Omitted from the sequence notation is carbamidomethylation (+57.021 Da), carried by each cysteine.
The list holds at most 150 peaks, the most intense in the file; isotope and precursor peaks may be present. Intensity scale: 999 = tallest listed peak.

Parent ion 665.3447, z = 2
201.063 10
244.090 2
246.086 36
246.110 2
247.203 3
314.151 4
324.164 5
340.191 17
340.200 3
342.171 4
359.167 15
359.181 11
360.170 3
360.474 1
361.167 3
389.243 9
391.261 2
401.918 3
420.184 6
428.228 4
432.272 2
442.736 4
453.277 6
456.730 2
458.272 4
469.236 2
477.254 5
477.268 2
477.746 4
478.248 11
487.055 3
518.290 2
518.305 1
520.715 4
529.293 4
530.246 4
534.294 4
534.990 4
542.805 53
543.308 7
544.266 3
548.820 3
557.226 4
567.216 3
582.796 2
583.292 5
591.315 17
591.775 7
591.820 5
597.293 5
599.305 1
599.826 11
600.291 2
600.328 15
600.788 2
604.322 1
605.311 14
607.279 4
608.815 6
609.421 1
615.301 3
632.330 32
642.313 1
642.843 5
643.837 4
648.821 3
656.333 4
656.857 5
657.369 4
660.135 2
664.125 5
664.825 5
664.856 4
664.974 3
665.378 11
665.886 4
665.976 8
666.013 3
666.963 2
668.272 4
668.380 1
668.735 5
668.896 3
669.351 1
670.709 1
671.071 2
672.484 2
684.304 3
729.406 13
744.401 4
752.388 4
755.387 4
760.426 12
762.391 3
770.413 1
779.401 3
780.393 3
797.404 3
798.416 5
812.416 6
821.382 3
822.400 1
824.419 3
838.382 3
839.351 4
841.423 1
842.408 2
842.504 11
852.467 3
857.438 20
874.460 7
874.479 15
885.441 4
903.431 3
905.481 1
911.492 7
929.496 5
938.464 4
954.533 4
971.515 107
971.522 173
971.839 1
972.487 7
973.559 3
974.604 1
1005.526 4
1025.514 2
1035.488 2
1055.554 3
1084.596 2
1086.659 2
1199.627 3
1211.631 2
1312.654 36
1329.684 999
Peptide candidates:
1) MNIPNKNELTR 0.99
Modified residues: none | Matched intensity: 71% | Measured neutral mass: 1328.675 Da
Fragment annotation: 246.086 is b2, 389.243 is y3, 453.277 is int IPNK, 477.254 is y8-H2O²⁺, 477.746 is y8-NH3²⁺, 518.290 is y4, 534.294 is y9-NH3²⁺, 542.805 is y9²⁺, 543.308 is y9²⁺ 13C, 591.315 is y10-NH3²⁺, 591.820 is y10-NH3²⁺ 13C, 599.826 is y10²⁺, 600.328 is y10²⁺ 13C, 615.301 is y5-NH3, 632.330 is y5, 656.333 is precursor-H2O²⁺, 760.426 is y6, 857.438 is y7-NH3, 874.479 is y7, 971.522 is y8, 1084.596 is y9, 1329.684 is precursor

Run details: The proteins had been digested by trypsin.